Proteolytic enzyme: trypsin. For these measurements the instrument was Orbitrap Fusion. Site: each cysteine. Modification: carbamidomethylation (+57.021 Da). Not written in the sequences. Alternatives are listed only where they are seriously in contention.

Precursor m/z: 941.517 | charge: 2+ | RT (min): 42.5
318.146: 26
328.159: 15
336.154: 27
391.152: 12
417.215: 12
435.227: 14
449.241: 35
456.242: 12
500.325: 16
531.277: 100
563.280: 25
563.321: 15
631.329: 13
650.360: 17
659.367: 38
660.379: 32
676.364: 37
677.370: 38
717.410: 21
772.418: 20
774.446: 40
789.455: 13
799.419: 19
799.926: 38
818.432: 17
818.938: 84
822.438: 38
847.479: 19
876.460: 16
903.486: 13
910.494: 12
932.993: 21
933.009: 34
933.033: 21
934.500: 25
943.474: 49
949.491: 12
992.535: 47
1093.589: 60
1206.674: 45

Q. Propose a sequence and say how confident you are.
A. STFINLLTGLYKPTEGK
How sure: secure
Could also be: none

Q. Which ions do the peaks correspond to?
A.
y5	531.277
y10	1093.589
y9	992.535
y11	1206.674
y6	659.367
y7	822.438
b6	676.364
b4	449.241
parent-NH3++	933.009
y12++	660.379
b3	336.154
b3-H2O	318.146
b5	563.280
y13++	717.410
b7-NH3	772.418
y15++	847.479
internal-TGLY	435.227
b7	789.455
internal-KPTE	456.242

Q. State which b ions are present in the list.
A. b3, b4, b5, b6 and b7.

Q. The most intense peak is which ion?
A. The peak at m/z 531.277 comes from y5, that is, the last 5 residues (PTEGK), charge 1+.

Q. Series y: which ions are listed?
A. y5, y6, y7, y9, y10, y11, y12, y13 and y15.